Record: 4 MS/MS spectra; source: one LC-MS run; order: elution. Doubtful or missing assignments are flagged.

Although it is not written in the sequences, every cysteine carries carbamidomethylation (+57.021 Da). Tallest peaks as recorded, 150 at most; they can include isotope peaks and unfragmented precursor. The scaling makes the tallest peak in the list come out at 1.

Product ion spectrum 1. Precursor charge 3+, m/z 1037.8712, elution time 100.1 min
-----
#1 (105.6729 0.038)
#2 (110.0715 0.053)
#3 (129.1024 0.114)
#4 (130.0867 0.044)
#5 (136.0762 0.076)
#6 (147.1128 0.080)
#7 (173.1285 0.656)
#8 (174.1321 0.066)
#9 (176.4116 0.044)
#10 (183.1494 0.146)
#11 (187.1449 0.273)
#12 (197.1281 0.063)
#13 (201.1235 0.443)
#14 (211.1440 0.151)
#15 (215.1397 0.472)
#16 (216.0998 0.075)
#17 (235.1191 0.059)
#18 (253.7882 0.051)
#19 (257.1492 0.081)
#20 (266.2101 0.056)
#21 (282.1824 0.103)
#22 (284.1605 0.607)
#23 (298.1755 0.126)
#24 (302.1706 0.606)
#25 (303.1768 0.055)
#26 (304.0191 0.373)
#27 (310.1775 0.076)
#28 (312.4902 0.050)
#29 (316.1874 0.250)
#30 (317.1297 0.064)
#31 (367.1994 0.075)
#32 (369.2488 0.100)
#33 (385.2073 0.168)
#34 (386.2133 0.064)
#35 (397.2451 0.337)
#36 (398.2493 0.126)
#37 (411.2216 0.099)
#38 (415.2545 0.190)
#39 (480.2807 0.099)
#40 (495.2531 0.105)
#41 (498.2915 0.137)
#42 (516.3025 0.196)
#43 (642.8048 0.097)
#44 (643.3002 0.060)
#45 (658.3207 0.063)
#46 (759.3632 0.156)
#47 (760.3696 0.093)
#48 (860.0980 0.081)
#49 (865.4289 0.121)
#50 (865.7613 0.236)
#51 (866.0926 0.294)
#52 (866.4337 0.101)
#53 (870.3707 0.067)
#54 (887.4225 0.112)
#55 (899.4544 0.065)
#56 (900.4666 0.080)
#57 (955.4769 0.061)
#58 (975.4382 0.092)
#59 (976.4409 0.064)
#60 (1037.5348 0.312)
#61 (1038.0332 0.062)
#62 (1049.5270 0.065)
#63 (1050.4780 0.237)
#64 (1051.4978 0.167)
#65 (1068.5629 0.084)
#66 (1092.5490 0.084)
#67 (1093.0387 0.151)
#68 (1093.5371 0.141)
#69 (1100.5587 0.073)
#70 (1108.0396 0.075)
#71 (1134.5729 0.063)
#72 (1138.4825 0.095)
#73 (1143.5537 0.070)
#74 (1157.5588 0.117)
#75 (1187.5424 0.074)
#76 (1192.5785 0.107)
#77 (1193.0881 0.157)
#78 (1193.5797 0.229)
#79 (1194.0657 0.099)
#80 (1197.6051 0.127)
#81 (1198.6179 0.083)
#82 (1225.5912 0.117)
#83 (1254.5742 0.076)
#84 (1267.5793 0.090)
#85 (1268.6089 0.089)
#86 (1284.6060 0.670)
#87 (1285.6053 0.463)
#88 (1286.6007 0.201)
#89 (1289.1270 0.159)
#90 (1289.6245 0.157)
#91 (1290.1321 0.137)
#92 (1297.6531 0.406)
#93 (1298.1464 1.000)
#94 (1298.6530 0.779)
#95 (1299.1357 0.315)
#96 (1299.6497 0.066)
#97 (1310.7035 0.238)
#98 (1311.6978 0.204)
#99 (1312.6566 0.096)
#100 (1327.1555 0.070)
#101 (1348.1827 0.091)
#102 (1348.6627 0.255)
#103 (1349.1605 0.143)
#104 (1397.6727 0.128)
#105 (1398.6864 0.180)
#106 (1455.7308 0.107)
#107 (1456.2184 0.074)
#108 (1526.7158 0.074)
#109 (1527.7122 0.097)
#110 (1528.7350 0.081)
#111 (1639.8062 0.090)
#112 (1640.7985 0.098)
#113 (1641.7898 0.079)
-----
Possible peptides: {"SITLTPLAESQSNKLELPHYQTYNAYK at M+2": 0.70, "SITLTPLAESQSN(deam)KLELPHYQTYNAYK at M+1": 0.25, "SITLTPLAESQ(deam)SNKLELPHYQTYNAYK at M+1": 0.05}
Precursor neutral mass: 3110.592 Da (M+2 peak)
Fragment ions (first sequence):
- 147.1128: y1 +K
- 310.1775: y2 +Y
- 495.2531: y4 +NA
- 658.3207: y5 +Y
- 759.3632: y6 +T
- 887.4225: y7 +Q
- 1050.4780: y8 +Y
- 1187.5424: y9 +H
- 1284.6060: y10 +P
- 642.8048: y10 2+
- 1397.6727: y11 +L
- 1526.7158: y12 +E
- 1639.8062: y13 +L
- 1092.5490: y18 2+
- 1192.5785: y20 2+ +AE
- 1297.6531: y22 2+ +PL
- 1348.1827: y23 2+ +T
- 201.1235: b2 +SI
- 302.1706: b3 +T
- 415.2545: b4 +L
- 516.3025: b5 +T
- 129.1024: y1-H2O
- 130.0867: y1-NH3
- 1267.5793: y10-NH3
- 1289.1270: y22-NH3 2+
- 284.1605: b3-H2O
- 397.2451: b4-H2O
- 498.2915: b5-H2O
- 173.1285: a2
- 183.1494: int(PL-CO)
- 187.1449: int(IT-CO)
- 197.1281: int(IT-H2O)
- 211.1440: int(PL)
- 215.1397: int(IT)
- 216.0998: int(SQ)
- 235.1191: int(PH)
- 282.1824: int(PLA)
- 298.1755: int(TLT-H2O)
- 316.1874: int(TLT)
- 411.2216: int(PLAE)
- 110.0715: imm. H
- 136.0762: imm. Y
- 174.1321: a2 iso1
- 303.1768: b3 iso1
- 398.2493: b4-H2O iso1
- 760.3696: y6 iso1
- 1193.0881: y20 2+ iso1
- 1193.5797: y20 2+ iso2
- 1285.6053: y10 iso1
- 1286.6007: y10 iso2
- 1289.6245: y22-NH3 2+ iso1
- 1290.1321: y22-NH3 2+ iso2
- 1298.1464: y22 2+ iso1
- 1298.6530: y22 2+ iso2
- 1398.6864: y11 iso1
- 1527.7122: y12 iso1
- 1640.7985: y13 iso1
- 1641.7898: y13 iso2

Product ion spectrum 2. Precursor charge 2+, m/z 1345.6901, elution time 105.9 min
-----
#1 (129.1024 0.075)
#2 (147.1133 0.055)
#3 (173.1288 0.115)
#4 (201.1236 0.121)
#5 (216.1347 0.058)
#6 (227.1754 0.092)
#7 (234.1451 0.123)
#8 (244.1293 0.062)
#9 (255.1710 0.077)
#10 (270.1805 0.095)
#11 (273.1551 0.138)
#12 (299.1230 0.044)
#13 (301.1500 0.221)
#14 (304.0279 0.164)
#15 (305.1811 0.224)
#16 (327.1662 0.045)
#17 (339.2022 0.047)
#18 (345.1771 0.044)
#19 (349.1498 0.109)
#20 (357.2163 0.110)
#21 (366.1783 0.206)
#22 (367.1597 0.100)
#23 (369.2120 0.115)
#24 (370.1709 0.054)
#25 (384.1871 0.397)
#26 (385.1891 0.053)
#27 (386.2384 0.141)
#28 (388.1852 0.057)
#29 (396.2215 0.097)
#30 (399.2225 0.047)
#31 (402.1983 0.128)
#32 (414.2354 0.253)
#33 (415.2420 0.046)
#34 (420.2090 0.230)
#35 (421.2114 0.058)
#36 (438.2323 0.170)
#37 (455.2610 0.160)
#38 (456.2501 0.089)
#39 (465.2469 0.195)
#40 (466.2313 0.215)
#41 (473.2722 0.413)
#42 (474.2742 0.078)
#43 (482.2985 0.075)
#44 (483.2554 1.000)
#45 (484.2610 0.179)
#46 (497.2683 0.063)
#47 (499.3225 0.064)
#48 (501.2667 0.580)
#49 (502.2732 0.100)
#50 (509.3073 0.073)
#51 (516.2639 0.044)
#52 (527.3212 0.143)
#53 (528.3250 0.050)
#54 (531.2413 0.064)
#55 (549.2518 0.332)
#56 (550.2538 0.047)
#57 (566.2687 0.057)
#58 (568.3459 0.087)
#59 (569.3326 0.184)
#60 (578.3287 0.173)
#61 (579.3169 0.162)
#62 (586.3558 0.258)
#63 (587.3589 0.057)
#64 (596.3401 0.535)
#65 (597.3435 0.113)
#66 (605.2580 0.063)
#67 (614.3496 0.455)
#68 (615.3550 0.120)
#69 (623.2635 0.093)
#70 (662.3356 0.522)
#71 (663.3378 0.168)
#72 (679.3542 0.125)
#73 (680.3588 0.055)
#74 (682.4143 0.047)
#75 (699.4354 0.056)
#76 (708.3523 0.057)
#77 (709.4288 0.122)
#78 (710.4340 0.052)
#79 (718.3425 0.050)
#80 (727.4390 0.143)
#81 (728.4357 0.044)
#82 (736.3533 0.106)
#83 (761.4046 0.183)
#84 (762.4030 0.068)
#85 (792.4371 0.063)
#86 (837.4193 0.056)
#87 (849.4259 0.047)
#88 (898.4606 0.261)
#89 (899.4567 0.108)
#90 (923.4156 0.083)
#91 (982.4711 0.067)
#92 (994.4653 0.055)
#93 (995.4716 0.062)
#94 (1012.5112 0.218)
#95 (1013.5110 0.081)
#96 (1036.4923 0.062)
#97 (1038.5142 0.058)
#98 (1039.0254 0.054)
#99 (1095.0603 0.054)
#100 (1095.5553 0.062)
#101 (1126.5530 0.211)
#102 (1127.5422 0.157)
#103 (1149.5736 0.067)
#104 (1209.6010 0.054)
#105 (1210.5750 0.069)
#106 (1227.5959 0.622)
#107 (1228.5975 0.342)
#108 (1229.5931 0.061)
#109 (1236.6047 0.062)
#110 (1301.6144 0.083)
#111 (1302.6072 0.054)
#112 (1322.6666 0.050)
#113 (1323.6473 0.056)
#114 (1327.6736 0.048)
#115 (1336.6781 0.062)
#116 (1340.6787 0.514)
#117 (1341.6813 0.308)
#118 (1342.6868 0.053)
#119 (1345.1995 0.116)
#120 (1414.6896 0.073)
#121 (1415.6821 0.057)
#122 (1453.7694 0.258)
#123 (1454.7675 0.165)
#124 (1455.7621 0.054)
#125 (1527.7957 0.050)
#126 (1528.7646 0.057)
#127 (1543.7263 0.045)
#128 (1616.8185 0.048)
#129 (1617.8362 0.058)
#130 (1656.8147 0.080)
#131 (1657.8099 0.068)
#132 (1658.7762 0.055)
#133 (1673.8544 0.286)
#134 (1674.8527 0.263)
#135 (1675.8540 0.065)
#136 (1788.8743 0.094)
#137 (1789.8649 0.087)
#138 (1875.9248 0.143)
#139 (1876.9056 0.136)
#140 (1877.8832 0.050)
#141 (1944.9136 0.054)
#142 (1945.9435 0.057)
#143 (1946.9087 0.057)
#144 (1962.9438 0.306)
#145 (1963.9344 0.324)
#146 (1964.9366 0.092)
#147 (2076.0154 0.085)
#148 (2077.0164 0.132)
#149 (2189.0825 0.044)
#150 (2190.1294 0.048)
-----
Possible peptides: {"SLGSGVIISSDGYIITNNHVIEDASK at M+1": 0.99}
Calculated monoisotopic mass: 2688.3606 Da | Explained intensity: 70% | Bonds covered: 23 of 25 | Precursor neutral mass: 2689.366 Da (M+1 peak)
Fragment ions:
- 147.1133: y1 +K
- 234.1451: y2 +S
- 305.1811: y3 +A
- 420.2090: y4 +D
- 549.2518: y5 +E
- 662.3356: y6 +I
- 761.4046: y7 +V
- 898.4606: y8 +H
- 1012.5112: y9 +N
- 1126.5530: y10 +N
- 1227.5959: y11 +T
- 1340.6787: y12 +I
- 1453.7694: y13 +I
- 1616.8185: y14 +Y
- 1673.8544: y15 +G
- 837.4193: y15 2+
- 1788.8743: y16 +D
- 1875.9248: y17 +S
- 1962.9438: y18 +S
- 2076.0154: y19 +I
- 1038.5142: y19 2+
- 2189.0825: y20 +I
- 1095.0603: y20 2+
- 201.1236: b2 +SL
- 345.1771: b4 +GS
- 402.1983: b5 +G
- 501.2667: b6 +V
- 614.3496: b7 +I
- 727.4390: b8 +I
- 1236.6047: b13
- 129.1024: y1-H2O
- 216.1347: y2-H2O
- 531.2413: y5-H2O
- 995.4716: y9-NH3
- 1209.6010: y11-H2O
- 1210.5750: y11-NH3
- 1322.6666: y12-H2O
- 1323.6473: y12-NH3
- 1656.8147: y15-NH3
- 1944.9136: y18-H2O
- 327.1662: b4-H2O
- 384.1871: b5-H2O
- 483.2554: b6-H2O
- 596.3401: b7-H2O
- 709.4288: b8-H2O
- 173.1288: a2
- 473.2722: a6
- 586.3558: a7
- 699.4354: a8
- 1336.6781: precursor-NH3 2+
- 227.1754: int(II)
- 244.1293: int(SGV)
- 270.1805: int(GVI)
- 301.1500: int(GSGV)
- 357.2163: int(SGVI)
- 385.1891: b5-H2O iso1
- 421.2114: y4 iso1
- 474.2742: a6 iso1
- 484.2610: b6-H2O iso1
- 502.2732: b6 iso1
- 550.2538: y5 iso1
- 587.3589: a7 iso1
- 597.3435: b7-H2O iso1
- 615.3550: b7 iso1
- 663.3378: y6 iso1
- 710.4340: b8-H2O iso1
- 728.4357: b8 iso1
- 762.4030: y7 iso1
- 899.4567: y8 iso1
- 1013.5110: y9 iso1
- 1095.5553: y20 2+ iso1
- 1228.5975: y11 iso1
- 1229.5931: y11 iso2
- 1341.6813: y12 iso1
- 1342.6868: y12 iso2
- 1454.7675: y13 iso1
- 1455.7621: y13 iso2
- 1657.8099: y15-NH3 iso1
- 1674.8527: y15 iso1
- 1675.8540: y15 iso2
- 1789.8649: y16 iso1
- 1963.9344: y18 iso1
- 1964.9366: y18 iso2
- 2077.0164: y19 iso1

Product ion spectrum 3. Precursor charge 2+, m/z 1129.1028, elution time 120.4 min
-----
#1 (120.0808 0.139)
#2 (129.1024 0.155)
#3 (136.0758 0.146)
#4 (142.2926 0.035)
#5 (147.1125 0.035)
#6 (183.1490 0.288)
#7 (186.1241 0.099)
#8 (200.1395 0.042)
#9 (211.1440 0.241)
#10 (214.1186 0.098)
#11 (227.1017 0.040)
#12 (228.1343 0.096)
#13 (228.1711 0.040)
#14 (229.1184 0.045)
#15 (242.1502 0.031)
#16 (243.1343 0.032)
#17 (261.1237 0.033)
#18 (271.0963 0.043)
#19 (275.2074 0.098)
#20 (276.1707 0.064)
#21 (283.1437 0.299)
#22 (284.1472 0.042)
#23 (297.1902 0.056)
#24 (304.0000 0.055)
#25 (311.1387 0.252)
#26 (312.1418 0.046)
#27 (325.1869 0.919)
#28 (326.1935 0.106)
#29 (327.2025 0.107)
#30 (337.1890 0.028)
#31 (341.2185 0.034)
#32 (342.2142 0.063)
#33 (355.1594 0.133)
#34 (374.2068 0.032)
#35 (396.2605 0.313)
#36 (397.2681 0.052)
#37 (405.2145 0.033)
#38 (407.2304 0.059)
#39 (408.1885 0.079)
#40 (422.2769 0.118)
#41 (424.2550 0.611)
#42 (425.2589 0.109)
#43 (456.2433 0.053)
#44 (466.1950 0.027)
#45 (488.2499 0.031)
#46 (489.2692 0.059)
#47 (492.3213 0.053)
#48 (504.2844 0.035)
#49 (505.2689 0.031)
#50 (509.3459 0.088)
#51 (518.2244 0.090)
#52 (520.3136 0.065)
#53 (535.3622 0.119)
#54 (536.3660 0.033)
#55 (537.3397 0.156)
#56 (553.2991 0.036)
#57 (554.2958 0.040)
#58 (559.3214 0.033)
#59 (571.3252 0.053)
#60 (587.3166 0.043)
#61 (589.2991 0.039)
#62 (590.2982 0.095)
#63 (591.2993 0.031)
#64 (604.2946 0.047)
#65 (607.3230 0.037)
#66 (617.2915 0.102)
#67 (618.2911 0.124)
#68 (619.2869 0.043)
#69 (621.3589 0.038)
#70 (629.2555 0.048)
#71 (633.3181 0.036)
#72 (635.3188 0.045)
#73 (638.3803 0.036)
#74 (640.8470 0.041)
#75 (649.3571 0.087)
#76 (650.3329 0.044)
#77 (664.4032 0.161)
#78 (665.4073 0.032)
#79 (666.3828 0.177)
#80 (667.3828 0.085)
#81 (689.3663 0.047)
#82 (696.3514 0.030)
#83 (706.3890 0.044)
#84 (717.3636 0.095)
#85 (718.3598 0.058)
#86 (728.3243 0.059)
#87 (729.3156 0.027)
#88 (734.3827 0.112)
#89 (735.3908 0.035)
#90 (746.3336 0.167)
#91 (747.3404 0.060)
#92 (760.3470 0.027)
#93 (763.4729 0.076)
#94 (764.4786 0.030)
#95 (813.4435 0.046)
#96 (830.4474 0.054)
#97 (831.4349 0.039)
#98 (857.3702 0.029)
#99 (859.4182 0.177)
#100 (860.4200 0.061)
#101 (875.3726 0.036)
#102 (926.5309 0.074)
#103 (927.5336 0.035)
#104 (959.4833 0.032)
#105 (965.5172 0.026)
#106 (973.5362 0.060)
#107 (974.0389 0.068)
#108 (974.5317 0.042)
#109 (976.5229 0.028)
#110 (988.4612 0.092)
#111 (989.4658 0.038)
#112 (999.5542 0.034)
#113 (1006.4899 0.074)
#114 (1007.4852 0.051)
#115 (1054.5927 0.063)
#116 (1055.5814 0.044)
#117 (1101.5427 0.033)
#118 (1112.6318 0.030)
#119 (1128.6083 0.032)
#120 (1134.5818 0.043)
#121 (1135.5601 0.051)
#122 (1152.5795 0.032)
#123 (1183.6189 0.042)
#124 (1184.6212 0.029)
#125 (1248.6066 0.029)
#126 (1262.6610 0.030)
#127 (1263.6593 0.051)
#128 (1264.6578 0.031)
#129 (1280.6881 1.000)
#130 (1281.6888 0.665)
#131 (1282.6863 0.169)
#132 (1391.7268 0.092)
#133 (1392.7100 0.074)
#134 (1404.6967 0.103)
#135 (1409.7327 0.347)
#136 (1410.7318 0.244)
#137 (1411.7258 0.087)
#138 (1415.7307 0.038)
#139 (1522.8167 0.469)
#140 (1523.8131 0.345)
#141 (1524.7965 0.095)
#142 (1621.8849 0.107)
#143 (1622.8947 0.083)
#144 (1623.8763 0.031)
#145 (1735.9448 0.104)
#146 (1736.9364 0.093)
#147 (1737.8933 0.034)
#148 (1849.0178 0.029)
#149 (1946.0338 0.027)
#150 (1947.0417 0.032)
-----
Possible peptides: {"FYPLNVLEPEQYVELFKK at M+1": 0.99}
Calculated monoisotopic mass: 2255.1878 Da | Explained intensity: 74% | Bonds covered: 14 of 17 | Precursor neutral mass: 2256.191 Da (M+1 peak)
Fragment ions:
- 147.1125: y1 +K
- 275.2074: y2 +K
- 422.2769: y3 +F
- 535.3622: y4 +L
- 664.4032: y5 +E
- 763.4729: y6 +V
- 926.5309: y7 +Y
- 1054.5927: y8 +Q
- 1280.6881: y10 +PE
- 640.8470: y10 2+
- 1409.7327: y11 +E
- 1522.8167: y12 +L
- 1621.8849: y13 +V
- 1849.0178: y15 +LN
- 973.5362: y16 2+ +P
- 311.1387: b2 +FY
- 408.1885: b3 +P
- 635.3188: b5 +LN
- 734.3827: b6 +V
- 976.5229: b8 +LE
- 129.1024: y1-H2O
- 1263.6593: y10-NH3
- 1391.7268: y11-H2O
- 1392.7100: y11-NH3
- 618.2911: b5-NH3
- 717.3636: b6-NH3
- 830.4474: b7-NH3
- 959.4833: b8-NH3
- 283.1437: a2
- 607.3230: a5
- 706.3890: a6
- 1128.6083: precursor 2+
- 183.1490: int(PL-CO)
- 186.1241: int(NV-CO)
- 200.1395: int(LN-CO)
- 211.1440: int(PL)
- 214.1186: int(NV)
- 227.1017: int(EP)
- 228.1343: int(LN)
- 229.1184: int(VE)
- 243.1343: int(LE)
- 261.1237: int(YP)
- 276.1707: int(FK)
- 325.1869: int(PLN)
- 327.2025: int(LNV)
- 355.1594: int(PEQ)
- 374.2068: int(YPL)
- 424.2550: int(PLNV)
- 456.2433: int(NVLE)
- 488.2499: int(YPLN)
- 489.2692: int(VELF)
- 505.2689: int(YVEL)
- 518.2244: int(PEQY)
- 537.3397: int(PLNVL)
- 617.2915: int(PEQYV)
- 666.3828: int(PLNVLE)
- 746.3336: int(PEQYVE)
- 120.0808: imm. F
- 136.0758: imm. Y
- 284.1472: a2 iso1
- 312.1418: b2 iso1
- 326.1935: int(PLN) iso1
- 425.2589: int(PLNV) iso1
- 536.3660: y4 iso1
- 665.4073: y5 iso1
- 667.3828: int(PLNVLE) iso1
- 735.3908: b6 iso1
- 747.3404: int(PEQYVE) iso1
- 764.4786: y6 iso1
- 927.5336: y7 iso1
- 974.0389: y16 2+ iso1
- 1264.6578: y10-NH3 iso1
- 1281.6888: y10 iso1
- 1282.6863: y10 iso2
- 1410.7318: y11 iso1
- 1411.7258: y11 iso2
- 1523.8131: y12 iso1
- 1622.8947: y13 iso1

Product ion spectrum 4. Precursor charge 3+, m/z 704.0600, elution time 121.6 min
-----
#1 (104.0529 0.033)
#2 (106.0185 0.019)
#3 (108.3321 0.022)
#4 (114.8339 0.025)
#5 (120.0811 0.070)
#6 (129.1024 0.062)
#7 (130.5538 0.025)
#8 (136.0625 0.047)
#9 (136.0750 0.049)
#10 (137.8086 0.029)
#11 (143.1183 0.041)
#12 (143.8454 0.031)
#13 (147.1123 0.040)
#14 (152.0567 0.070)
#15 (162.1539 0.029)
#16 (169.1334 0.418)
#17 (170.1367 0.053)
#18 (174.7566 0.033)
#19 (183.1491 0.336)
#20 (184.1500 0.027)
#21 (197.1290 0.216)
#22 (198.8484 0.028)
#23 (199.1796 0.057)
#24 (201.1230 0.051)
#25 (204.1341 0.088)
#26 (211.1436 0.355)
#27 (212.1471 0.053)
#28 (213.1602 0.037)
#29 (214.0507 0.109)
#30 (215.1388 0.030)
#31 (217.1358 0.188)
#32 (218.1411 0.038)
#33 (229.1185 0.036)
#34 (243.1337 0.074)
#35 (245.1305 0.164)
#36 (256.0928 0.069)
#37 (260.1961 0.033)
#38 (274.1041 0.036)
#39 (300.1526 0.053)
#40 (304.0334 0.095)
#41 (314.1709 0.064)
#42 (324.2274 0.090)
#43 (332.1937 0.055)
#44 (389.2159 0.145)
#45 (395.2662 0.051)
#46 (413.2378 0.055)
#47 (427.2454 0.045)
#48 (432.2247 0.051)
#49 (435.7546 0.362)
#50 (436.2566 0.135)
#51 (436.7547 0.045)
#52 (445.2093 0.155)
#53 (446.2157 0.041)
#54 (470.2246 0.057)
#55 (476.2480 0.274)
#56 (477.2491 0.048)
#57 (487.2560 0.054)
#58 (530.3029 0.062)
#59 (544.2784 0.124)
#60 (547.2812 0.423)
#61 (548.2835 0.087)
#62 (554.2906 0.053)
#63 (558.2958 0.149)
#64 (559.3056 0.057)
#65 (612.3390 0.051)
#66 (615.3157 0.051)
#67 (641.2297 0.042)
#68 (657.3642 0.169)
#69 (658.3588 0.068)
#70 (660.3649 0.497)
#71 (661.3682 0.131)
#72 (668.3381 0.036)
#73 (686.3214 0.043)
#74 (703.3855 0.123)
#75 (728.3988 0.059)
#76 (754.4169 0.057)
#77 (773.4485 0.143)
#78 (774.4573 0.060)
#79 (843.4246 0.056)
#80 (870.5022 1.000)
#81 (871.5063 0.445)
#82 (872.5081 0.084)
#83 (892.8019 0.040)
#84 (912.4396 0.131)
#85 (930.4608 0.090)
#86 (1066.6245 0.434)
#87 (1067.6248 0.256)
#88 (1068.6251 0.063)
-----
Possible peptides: {"LMIEAVADSIPVPLIASGGAGK at M+1": 0.99}
Calculated monoisotopic mass: 2108.1551 Da | Explained intensity: 83% | Bonds covered: 17 of 21 | Precursor neutral mass: 2109.158 Da (M+1 peak)
Fragment ions:
- 147.1123: y1 +K
- 204.1341: y2 +G
- 332.1937: y4 +GA
- 389.2159: y5 +G
- 476.2480: y6 +S
- 547.2812: y7 +A
- 660.3649: y8 +I
- 773.4485: y9 +L
- 870.5022: y10 +P
- 435.7546: y10 2+
- 1066.6245: y12 +PV
- 245.1305: b2 +LM
- 487.2560: b4 +IE
- 558.2958: b5 +A
- 657.3642: b6 +V
- 728.3988: b7 +A
- 843.4246: b8 +D
- 930.4608: b9 +S
- 129.1024: y1-H2O
- 427.2454: y10-NH3 2+
- 912.4396: b9-H2O
- 217.1358: a2
- 530.3029: a5
- 169.1334: int(PV-CO)
- 183.1491: int(IP-CO)
- 197.1290: int(PV)
- 201.1230: int(SI)
- 211.1436: int(IP)
- 215.1388: int(IE-CO)
- 243.1337: int(IE)
- 256.0928: int(ADS-H2O)
- 274.1041: int(ADS)
- 300.1526: int(EAV)
- 314.1709: int(IEA)
- 324.2274: int(PLI)
- 395.2662: int(PLIA)
- 413.2378: int(IEAV)
- 445.2093: int(MIEA)
- 104.0529: imm. M
- 170.1367: int(PV-CO) iso1
- 184.1500: int(IP-CO) iso1
- 212.1471: int(IP) iso1
- 218.1411: a2 iso1
- 436.2566: y10 2+ iso1
- 436.7547: y10 2+ iso2
- 446.2157: int(MIEA) iso1
- 477.2491: y6 iso1
- 548.2835: y7 iso1
- 661.3682: y8 iso1
- 774.4573: y9 iso1
- 871.5063: y10 iso1
- 872.5081: y10 iso2
- 1067.6248: y12 iso1
- 1068.6251: y12 iso2

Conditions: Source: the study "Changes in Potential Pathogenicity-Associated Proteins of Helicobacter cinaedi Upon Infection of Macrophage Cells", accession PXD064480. Origin (species): Helicobacter cinaedi CCUG 18818 = ATCC BAA-847. Conditions of this sample: strain: ATCC BAA-847. Cleaved with trypsin. Which instrument? Q Exactive HF.